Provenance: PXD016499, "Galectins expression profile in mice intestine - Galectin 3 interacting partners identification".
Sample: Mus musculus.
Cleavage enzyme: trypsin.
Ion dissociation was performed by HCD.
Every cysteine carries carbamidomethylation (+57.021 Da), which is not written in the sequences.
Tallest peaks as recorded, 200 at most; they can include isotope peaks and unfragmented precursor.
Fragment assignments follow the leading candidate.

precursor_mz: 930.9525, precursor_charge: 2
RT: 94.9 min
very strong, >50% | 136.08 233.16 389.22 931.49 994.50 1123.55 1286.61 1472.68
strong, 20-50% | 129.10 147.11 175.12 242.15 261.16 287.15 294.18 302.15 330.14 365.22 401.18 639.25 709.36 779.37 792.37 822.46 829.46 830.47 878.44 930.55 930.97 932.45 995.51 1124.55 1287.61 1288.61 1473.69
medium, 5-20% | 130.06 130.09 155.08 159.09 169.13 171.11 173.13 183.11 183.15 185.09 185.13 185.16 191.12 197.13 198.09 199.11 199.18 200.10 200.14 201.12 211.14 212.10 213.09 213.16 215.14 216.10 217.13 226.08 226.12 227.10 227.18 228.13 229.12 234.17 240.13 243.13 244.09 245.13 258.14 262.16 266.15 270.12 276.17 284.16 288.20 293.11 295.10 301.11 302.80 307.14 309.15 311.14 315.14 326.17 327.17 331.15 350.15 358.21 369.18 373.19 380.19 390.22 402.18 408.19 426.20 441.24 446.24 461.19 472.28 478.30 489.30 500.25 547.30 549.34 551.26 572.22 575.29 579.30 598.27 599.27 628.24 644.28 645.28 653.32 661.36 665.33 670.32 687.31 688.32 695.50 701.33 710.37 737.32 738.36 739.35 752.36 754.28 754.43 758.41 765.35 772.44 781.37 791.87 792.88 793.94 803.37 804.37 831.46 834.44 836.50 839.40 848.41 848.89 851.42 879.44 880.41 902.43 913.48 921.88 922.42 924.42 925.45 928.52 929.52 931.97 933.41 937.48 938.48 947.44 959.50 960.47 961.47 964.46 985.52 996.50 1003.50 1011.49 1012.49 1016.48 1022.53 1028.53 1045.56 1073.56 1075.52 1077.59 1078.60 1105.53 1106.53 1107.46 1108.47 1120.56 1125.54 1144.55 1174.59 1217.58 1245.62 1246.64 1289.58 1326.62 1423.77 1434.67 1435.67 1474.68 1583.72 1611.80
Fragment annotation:
m/z 129.10: y1-H2O
m/z 130.09: y1-NH3
m/z 136.08: imm Y
m/z 147.11: y1
m/z 159.09: imm W
m/z 185.13: int. AL
m/z 201.12: int. DL-CO
m/z 229.12: int. DL
m/z 233.16: a2
m/z 234.17: a2 isotope
m/z 242.15: int. LQ
m/z 261.16: b2
m/z 262.16: b2 isotope
m/z 276.17: y2-H2O
m/z 287.15: int. QW-CO
m/z 293.11: int. YE
m/z 294.18: y2
m/z 315.14: int. QW
m/z 350.15: int. WY
m/z 365.22: y3
m/z 389.22: b3
m/z 390.22: b3 isotope
m/z 478.30: y4
m/z 547.30: a4
m/z 549.34: y5
m/z 575.29: b4
m/z 709.36: y6
m/z 710.37: y6 isotope
m/z 738.36: b5
m/z 791.87: y13-H2O 2+
m/z 792.37: y13-NH3 2+
m/z 822.46: y7
m/z 848.41: y14-H2O 2+
m/z 924.42: b7
m/z 937.48: y8
m/z 938.48: y8 isotope
m/z 994.50: y9
m/z 995.51: y9 isotope
m/z 1105.53: y10-H2O
m/z 1106.53: y10-H2O isotope
m/z 1123.55: y10
m/z 1124.55: y10 isotope
m/z 1286.61: y11
m/z 1287.61: y11 isotope
m/z 1288.61: y11 2nd isotope
m/z 1472.68: y12
m/z 1473.69: y12 isotope
m/z 1474.68: y12 2nd isotope
m/z 1583.72: y13-NH3
Peptide: FLQWYEGDLCALAFK
Confidence in the match: 99%
Error: -0.6 ppm
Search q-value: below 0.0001
From protein: Ribosome-releasing factor 2, mitochondrial (Gfm2, Q8R2Q4)
Taxon: Mus musculus